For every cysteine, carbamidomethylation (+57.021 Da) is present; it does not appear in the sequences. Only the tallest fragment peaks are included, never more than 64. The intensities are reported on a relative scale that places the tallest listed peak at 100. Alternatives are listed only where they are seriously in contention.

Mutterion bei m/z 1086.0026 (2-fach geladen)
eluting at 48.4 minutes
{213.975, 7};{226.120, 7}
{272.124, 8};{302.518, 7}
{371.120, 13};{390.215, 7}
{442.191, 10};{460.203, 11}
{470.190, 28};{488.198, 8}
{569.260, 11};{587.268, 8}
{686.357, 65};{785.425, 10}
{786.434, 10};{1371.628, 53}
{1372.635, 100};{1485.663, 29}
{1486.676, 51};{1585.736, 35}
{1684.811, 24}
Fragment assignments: {"686.357": "y6", "785.425": "y7", "1371.628": "y12", "488.198": "b5", "587.268": "b6", "1485.663": "b14", "371.120": "b4-H2O", "470.190": "b5-H2O", "569.260": "b6-H2O", "460.203": "a5", "226.120": "internal PQ", "272.124": "internal DGV", "1486.676": "b14 isotope"}
Putative peptide: ESDGVVVNPQMDDVPAQQSR
Estimated confidence: high
Modified residues: none | Theoretical neutral mass: 2169.9961 Da | Error: -2.5 ppm | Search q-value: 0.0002 | Residues whose order the peaks leave open: E1-V5, V7-N8, P9-D13, P15-R20

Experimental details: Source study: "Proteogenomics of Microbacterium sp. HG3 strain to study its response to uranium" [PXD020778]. Biological source: Microbacterium sp. Conditions of this sample: strain: HG3. Peptides were generated by digestion with trypsin. The mass spectrometer was Q Exactive HF.